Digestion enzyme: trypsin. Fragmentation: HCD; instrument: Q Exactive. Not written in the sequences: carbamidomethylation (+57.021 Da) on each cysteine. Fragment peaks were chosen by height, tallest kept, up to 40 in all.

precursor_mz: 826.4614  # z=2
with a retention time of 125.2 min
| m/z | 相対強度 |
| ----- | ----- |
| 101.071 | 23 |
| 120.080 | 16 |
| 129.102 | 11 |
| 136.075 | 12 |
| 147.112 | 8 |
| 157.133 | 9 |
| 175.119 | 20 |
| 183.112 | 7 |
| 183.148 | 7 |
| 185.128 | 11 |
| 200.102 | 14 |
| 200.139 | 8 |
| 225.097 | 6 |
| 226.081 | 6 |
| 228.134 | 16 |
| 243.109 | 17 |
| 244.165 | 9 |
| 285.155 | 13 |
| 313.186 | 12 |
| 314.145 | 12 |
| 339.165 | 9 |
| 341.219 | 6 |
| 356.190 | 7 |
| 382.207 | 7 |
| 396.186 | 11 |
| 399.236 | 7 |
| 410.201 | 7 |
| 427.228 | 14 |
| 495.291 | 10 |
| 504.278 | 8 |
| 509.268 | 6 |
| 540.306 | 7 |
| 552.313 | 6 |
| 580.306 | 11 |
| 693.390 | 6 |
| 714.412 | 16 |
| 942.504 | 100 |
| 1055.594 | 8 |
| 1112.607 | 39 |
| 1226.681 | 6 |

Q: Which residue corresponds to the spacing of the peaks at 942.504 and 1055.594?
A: Subtraction gives 113.090, which matches the residue mass of leucine or isoleucine (L/I) (113.084).

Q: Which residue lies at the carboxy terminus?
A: Arginine, written R.

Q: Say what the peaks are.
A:
| m/z | ion |
|---|---|
| 175.119 | y1 +R |
| 504.278 | y4 +SLE |
| 714.412 | y6 +PI |
| 942.504 | y8 +PM |
| 1055.594 | y9 +L |
| 1112.607 | y10 +G |
| 185.128 | b2 +IA |
| 313.186 | b3 +Q |
| 427.228 | b4 +N |
| 399.236 | y3-18 |
| 410.201 | b4-17 |
| 580.306 | b6-17 |
| 693.390 | b7-17 |
| 157.133 | a2 |
| 200.102 | AQ internal |
| 200.139 | NL-28 internal |
| 228.134 | NL internal |
| 243.109 | QN internal |
| 285.155 | NLG internal |
| 314.145 | AQN internal |
| 356.190 | QNL internal |
| 101.071 | imm. Q |

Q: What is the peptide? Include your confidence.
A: IAQNLGLPMPISLER
Estimated confidence: secure

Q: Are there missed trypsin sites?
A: None were missed.

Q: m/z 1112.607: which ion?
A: Peak at m/z 1112.607, assigned y10: the last 10 residues (GLPMPISLER), charge 1+.

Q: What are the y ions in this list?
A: y1, y4, y6, y8, y9 and y10.